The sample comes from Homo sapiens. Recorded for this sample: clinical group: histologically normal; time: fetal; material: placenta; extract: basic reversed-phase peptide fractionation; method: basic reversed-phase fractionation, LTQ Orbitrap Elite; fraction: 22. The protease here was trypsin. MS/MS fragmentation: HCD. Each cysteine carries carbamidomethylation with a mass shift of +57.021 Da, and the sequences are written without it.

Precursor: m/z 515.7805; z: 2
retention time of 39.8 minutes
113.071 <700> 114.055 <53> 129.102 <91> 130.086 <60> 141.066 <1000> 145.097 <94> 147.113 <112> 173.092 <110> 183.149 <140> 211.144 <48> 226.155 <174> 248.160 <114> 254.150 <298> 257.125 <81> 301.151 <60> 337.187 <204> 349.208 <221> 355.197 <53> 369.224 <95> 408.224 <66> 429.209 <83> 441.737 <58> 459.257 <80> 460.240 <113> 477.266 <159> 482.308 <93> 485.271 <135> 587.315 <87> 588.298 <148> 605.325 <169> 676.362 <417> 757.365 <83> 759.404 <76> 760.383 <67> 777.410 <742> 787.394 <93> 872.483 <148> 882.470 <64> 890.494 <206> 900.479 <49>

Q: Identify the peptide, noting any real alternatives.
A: [Carbamyl]-PLTAQQTTK
Posterior probability: 99%

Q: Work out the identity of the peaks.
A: 113.071 [a1] | 129.102 [y1-H2O] | 130.086 [y1-NH3] | 141.066 [b1] | 145.097 [int TA-CO] | 147.113 [y1] | 173.092 [int TA] | 226.155 [a2] | 248.160 [y2] | 254.150 [b2] | 257.125 [int QQ] | 301.151 [int TAQ] | 337.187 [b3-H2O] | 349.208 [y3] | 355.197 [b3] | 408.224 [b4-H2O] | 429.209 [int TAQQ] | 459.257 [y4-H2O] | 460.240 [y4-NH3] | 477.266 [y4] | 587.315 [y5-H2O] | 588.298 [y5-NH3] | 605.325 [y5] | 676.362 [y6] | 759.404 [y7-H2O] | 760.383 [y7-NH3] | 777.410 [y7] | 872.483 [y8-H2O] | 890.494 [y8]

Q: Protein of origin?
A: Fibronectin (FN1, P02751), residues 988 to 996.